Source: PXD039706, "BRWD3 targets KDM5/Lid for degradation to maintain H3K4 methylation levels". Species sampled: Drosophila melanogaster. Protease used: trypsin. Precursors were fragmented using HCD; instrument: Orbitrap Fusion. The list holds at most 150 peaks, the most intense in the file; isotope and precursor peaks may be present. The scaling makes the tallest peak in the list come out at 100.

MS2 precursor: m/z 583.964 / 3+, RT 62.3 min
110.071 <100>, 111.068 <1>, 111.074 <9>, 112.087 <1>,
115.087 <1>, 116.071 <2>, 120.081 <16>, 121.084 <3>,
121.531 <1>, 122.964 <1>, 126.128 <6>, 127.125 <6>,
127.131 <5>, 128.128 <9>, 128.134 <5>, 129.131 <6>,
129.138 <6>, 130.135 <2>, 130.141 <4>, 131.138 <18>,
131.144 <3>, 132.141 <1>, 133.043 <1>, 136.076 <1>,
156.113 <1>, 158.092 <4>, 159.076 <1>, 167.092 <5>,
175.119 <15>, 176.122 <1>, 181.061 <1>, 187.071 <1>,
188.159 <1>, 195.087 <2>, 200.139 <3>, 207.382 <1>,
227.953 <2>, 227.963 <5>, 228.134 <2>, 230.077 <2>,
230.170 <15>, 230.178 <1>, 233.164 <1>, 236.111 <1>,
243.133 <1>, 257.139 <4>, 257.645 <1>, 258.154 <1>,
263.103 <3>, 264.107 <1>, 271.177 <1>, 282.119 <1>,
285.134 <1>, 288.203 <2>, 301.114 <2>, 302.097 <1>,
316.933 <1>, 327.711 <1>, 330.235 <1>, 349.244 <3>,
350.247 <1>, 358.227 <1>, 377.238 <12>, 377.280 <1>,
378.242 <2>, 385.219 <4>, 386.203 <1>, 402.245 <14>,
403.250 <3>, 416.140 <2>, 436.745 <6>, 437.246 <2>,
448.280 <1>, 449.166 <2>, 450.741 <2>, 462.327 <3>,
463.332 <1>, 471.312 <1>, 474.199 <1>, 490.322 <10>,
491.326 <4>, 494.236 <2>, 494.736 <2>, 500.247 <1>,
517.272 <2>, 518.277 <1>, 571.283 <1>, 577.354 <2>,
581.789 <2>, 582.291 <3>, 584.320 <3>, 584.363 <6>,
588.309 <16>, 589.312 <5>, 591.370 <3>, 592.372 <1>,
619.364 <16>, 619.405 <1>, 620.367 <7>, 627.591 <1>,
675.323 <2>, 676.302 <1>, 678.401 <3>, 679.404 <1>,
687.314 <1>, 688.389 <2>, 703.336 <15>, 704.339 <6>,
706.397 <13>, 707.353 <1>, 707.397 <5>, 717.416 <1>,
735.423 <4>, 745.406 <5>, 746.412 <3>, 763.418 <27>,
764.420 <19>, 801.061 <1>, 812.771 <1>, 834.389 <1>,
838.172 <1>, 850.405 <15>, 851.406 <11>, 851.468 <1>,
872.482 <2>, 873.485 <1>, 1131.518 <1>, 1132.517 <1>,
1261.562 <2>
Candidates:
1) [TMT6plex]-FIESGHFDADNIR (firm, 99%)
Molecular formula: C75[13C]4H117N20[15N]O24 | Bonds covered: 12 of 12 | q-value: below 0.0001 | Protein match: Spectrin alpha chain (alpha-Spec, P13395) | Location: 747-759 | Organism: Drosophila melanogaster | Residues the ladder does not order: none
Ions assigned: {"175.12": "y1", "288.20": "y2", "402.25": "y3", "517.27": "y4", "588.31": "y5", "703.34": "y6", "850.41": "y7", "494.24": "y8²⁺", "1131.52": "y10", "377.24": "b1", "490.32": "b2", "619.36": "b3", "706.40": "b4", "763.42": "b5", "450.74": "b6²⁺", "581.79": "b8²⁺", "158.09": "y1-NH3", "271.18": "y2-NH3", "385.22": "y3-NH3", "500.25": "y4-NH3", "571.28": "y5-NH3", "688.39": "b4-H2O", "745.41": "b5-H2O", "349.24": "a1", "462.33": "a2", "591.37": "a3", "678.40": "a4", "735.42": "a5", "159.08": "int(DA-CO)", "167.09": "int(GH-CO)", "187.07": "int(DA)", "195.09": "int(GH)", "200.14": "int(NI-CO)", "228.13": "int(NI)", "230.08": "int(DN)", "243.13": "int(IE)", "257.14": "int(HF-CO)", "263.10": "int(FD)", "264.11": "int(SGH-H2O)", "282.12": "int(SGH)", "285.13": "int(HF)", "301.11": "int(ADN)", "302.10": "int(DAD)", "416.14": "int(DADN)", "449.17": "int(FDAD)", "110.07": "H immonium", "112.09": "R-NH3 immonium", "120.08": "F immonium", "230.17": "tag ion", "126.13": "tag reporter", "127.13": "tag reporter", "127.13": "tag reporter", "128.13": "tag reporter", "128.13": "tag reporter", "129.13": "tag reporter", "129.14": "tag reporter", "130.14": "tag reporter", "130.14": "tag reporter", "131.14": "tag reporter", "131.14": "tag reporter", "111.07": "H immonium 13C", "121.08": "F immonium 13C", "132.14": "tag reporter 13C", "176.12": "y1 13C", "350.25": "a1 13C", "378.24": "b1 13C", "403.25": "y3 13C", "463.33": "a2 13C", "491.33": "b2 13C", "494.74": "y8²⁺ 13C", "589.31": "y5 13C", "592.37": "a3 13C", "620.37": "b3 13C", "679.40": "a4 13C", "704.34": "y6 13C", "707.40": "b4 13C", "746.41": "b5-H2O 13C", "764.42": "b5 13C", "851.41": "y7 13C", "1132.52": "y10 13C"}